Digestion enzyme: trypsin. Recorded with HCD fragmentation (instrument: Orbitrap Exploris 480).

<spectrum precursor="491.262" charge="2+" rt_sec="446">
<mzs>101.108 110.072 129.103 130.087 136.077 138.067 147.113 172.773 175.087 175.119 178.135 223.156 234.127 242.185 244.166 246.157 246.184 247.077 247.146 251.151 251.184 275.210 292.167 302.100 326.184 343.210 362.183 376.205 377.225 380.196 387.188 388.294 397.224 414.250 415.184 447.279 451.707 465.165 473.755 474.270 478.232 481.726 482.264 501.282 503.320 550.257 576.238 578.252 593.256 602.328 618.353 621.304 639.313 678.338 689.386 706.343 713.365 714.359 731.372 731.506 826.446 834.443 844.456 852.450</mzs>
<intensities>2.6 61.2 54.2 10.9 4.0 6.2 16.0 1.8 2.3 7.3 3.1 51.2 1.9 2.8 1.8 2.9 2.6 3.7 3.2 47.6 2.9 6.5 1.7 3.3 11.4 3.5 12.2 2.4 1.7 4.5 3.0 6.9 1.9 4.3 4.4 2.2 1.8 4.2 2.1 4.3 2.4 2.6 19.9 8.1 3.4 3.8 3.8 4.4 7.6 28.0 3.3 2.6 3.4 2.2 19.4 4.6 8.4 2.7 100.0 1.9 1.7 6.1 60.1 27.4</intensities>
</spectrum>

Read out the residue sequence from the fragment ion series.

For precursor m/z 491.262 and charge 2+: neutral mass 980.509 Da.

Take water plus a proton (19.018) as the start and read the y series from the C-terminus:
y1 175.119: +156.101 = R
y2 246.157: +71.038 = A
y3 343.210: +97.053 = P
y4 414.250: +71.040 = A
y5 501.282: +87.032 = S
y6 602.328: +101.046 = T
y7 731.372: +129.044 = E
y8 844.456: +113.084 = L/I
Between the last y ion and the whole peptide (MH+): 137.06 = H

Start at 1.007 (a proton) and follow the b series from the N-terminus:
b2 251.151: +250.144 = a gap, perhaps H + L/I
b3 380.196: +129.045 = E
b? 639.313: +259.117 = a gap, perhaps C + R, or K + M, or M + Q
Interval from the last b ion to the full peptide (MH+ less H2O): 324.19 = a gap that this step does not resolve

Calculated mass 980.504 Da; matched peptide HLETSAPAR. The masses do not tell L from I, so that choice is not read from the ladders.

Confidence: 0.99
Labelled peaks: 175.119 y1; 246.157 y2; 343.210 y3; 414.250 y4; 501.282 y5; 602.328 y6; 731.372 y7; 844.456 y8; 251.151 b2; 380.196 b3; 639.313 b6; 326.184 y3-NH3; 397.224 y4-NH3; 713.365 y7-H2O; 826.446 y8-H2O; 362.183 b3-H2O; 621.304 b6-H2O; 223.156 a2; 110.072 imm H